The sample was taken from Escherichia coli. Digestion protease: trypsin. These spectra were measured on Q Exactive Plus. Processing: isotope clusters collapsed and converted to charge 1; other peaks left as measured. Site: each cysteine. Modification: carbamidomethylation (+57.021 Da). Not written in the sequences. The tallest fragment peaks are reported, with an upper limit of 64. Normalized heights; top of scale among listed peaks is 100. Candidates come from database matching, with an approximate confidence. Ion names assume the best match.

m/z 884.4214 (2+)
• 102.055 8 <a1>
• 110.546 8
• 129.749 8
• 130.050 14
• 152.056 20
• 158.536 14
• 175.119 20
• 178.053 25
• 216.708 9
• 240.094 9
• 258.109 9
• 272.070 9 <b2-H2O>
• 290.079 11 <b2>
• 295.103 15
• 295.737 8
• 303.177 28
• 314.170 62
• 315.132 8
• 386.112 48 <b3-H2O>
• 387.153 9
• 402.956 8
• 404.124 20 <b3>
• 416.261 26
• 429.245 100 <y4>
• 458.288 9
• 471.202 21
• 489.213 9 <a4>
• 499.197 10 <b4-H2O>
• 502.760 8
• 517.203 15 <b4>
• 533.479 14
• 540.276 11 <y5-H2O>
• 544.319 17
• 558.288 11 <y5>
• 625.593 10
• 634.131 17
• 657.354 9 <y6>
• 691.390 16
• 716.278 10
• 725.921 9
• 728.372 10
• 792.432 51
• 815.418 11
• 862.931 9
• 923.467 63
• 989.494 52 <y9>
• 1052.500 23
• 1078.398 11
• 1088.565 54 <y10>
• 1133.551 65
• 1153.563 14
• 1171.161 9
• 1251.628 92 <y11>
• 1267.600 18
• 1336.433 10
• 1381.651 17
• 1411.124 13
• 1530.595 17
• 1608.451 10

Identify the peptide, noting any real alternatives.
{"ECNIYVNFAVEPGQK": "very strong"}